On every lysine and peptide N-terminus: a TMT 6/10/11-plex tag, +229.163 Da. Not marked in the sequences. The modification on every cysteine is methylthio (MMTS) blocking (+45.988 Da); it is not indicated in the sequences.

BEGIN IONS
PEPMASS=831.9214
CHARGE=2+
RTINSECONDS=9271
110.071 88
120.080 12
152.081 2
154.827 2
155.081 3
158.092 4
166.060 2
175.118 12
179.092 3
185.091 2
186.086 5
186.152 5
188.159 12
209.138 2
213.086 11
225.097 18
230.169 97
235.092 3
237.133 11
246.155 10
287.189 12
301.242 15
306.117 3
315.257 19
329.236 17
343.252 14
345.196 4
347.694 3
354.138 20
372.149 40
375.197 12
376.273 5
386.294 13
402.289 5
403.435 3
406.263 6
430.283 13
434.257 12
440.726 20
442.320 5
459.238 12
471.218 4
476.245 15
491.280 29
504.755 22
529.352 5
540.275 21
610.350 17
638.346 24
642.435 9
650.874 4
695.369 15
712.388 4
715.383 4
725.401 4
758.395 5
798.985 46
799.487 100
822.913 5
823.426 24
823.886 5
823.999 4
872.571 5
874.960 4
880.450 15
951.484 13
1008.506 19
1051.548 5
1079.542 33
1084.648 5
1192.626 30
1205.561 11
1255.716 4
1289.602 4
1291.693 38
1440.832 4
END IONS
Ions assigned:
- y2 +SE, 235.092
- y3 +H, 372.149
- y4 +V, 471.218
- b1 +G, 287.189
- b2 +F, 434.257
- b3 +G, 491.280
- b4 +F, 638.346
- b5 +G, 695.369
- b6 +Q, 823.426
- b7 +G, 880.450
- b8 +A, 951.484
- b9 +G, 1008.506
- b10 +A, 1079.542
- b11 +L, 1192.626
- b12 +V, 1291.693
- b14^2+ +HS, 758.395
- y3-H2O, 354.138
- a2, 406.263
- a4, 610.350
- a10, 1051.548
- parent-H2O^2+, 822.913
- internal GQ-CO, 158.092
- internal GQ, 186.086
- internal VH-CO, 209.138
- internal HS, 225.097
- internal VH, 237.133
- H immonium, 110.071
- F immonium, 120.080
- intact tag, 230.169
Best hit: GFGFGQGAGALVHSE
Conf.: high
Molecular formula: C72[13C]4H112N19[15N]O22; Error: -4.9 ppm; Cleavages seen: 14 of 14; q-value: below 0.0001; Neutral mass: 1661.828 Da; Residues the ladder does not order: none

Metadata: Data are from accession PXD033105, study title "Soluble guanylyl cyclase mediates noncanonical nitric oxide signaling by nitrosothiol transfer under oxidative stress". Organisms in this study: Mus musculus and Rattus norvegicus. Enzymatic digestion was performed using trypsin. The data come from Q Exactive HF.